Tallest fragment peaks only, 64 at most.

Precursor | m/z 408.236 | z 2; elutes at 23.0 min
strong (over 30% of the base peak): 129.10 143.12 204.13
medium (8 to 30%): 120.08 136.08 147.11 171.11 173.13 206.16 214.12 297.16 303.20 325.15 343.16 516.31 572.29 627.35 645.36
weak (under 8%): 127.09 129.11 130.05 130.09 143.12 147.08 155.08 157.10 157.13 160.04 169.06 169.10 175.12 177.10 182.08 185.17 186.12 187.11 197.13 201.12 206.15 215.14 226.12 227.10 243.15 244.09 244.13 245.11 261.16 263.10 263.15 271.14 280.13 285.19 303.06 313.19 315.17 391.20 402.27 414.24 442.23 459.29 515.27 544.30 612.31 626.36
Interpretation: GLEGGVVGK, 99%
Mods: none | Formula: C35H62N10O12 | Neutral mass: 814.457 Da | Order not shown by the fragments: G1-L2
Peak labels: {"147.11": "y1", "204.13": "y2", "303.20": "y3", "402.27": "y4", "459.29": "y5", "516.31": "y6", "645.36": "y7", "171.11": "b2", "129.10": "y1-18", "130.09": "y1-17", "186.12": "y2-18", "187.11": "y2-17", "285.19": "y3-18", "627.35": "y7-18", "143.12": "a2", "157.10": "int. GV", "214.12": "int. GGV", "244.09": "int. EGG", "313.19": "int. GGVV", "343.16": "int. EGGV"}

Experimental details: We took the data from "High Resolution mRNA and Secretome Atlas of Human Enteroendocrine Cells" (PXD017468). Source organism: Homo sapiens. Experimental condition: material: organoid conditioned medium; treatment: forskolin; dose: 10 µM; time: 24 h secretion after 5 days differentiation; extract: 10 kDa filtrate, endogenous peptides. The digest was prepared with trypsin. Recorded with HCD fragmentation (instrument: Q Exactive HF).